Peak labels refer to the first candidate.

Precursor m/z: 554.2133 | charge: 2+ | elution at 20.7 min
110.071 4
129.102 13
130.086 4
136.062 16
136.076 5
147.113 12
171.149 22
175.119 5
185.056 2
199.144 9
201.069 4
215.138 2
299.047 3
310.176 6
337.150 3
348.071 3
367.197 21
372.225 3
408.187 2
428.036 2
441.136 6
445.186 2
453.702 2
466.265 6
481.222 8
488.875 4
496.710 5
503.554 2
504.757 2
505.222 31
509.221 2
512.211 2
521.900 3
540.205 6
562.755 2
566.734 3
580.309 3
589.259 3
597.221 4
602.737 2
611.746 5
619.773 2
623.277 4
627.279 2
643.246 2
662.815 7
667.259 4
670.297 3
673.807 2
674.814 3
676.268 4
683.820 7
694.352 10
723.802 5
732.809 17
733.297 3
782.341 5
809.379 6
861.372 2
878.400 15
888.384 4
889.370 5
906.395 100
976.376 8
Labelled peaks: 147.113 is y(1) +K; 310.176 is y(2) +Y; 367.197 is y(3) +G; 466.265 is y(4) +V; 580.309 is y(5) +N; 694.352 is y(6) +N; 809.379 is y(7) +D; 976.376 is y(8) +S(ph); 299.047 is b(2) +MS(ph); 129.102 is y(1)-H2O; 130.086 is y(1)-NH3; 878.400 is y(8)-H3PO4; 201.069 is b(2)-H3PO4; 643.246 is b(6)-H3PO4; 505.222 is p-H3PO4^2+; 136.076 is Y immonium
Leading candidate: MS(ph)DNNVGYK
Confidence: 0.99
Mods: phosphorylation on S2 | Chemical formula: C42H67N12O19PS | Monoisotopic mass: 1106.4104 Da | Precursor mass error: +1.5 ppm | Bonds covered: 8 of 8 | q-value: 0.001 | Taxon: Pseudomonas aeruginosa

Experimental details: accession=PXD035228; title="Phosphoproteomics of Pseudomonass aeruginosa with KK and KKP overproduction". The sample derives from Pseudomonas aeruginosa PAO1. Conditions of this sample: strain: PAO1; genotype: overexpression of pfkA-pfkB-pfpC (KKP) from pHERD20T; treatment: L-arabinose induction; medium: LB with ampicillin. Protein digestion was performed with trypsin. Which instrument and fragmentation? Q Exactive HF and HCD.